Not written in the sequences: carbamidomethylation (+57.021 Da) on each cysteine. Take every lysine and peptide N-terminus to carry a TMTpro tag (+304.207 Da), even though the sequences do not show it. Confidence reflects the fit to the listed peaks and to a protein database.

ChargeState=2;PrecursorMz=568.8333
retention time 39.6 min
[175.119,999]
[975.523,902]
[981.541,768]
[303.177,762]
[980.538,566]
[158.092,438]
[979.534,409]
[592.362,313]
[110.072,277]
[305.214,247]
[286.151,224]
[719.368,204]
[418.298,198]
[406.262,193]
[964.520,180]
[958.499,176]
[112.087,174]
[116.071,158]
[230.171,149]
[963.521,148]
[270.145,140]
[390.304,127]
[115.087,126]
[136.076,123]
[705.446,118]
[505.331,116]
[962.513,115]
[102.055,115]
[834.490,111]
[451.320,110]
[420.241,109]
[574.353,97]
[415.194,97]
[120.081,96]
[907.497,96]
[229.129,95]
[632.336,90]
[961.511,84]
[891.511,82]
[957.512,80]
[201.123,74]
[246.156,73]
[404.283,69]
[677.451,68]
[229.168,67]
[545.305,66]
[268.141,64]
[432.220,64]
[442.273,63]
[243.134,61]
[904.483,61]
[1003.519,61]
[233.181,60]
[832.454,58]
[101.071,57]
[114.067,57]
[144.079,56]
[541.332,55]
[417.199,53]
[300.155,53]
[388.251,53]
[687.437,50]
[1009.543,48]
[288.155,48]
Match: ISSLEGAR, probability 0.99
Mods: only the fixed ones
Error: -0.1 ppm
Backbone bonds with an ion: 7 of 7
Source protein: Fatty acid synthase (FASN, P49327)
Taxon: Homo sapiens
Termini: one end was not made by the enzyme
Stretches of unproven order: none
Peak labels: 175.119 -> y1+, 303.177 -> y3+, 158.092 -> y1-NH3+, 592.362 -> b3+, 305.214 -> intact tag, 286.151 -> y3-NH3+, 719.368 -> y7+, 418.298 -> b1+, 112.087 -> imm. R-NH3, 270.145 -> internal SSL-H2O, 390.304 -> a1+, 705.446 -> b4+, 505.331 -> b2+, 102.055 -> imm. E, 834.490 -> b5+, 574.353 -> b3-H2O+, 415.194 -> y4-NH3+, 229.129 -> y2-NH3+, 632.336 -> y6+, 891.511 -> b6+, 246.156 -> y2+, 677.451 -> a4+, 545.305 -> y5+, 432.220 -> y4+, 417.199 -> internal SSLE, 300.155 -> internal LEG, 687.437 -> b4-H2O+, 288.155 -> internal SSL

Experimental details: Sample: Homo sapiens. Sample conditions: strain: PC3; fraction: 8. Protease: trypsin. Acquisition details: instrument Q Exactive, fragmentation HCD.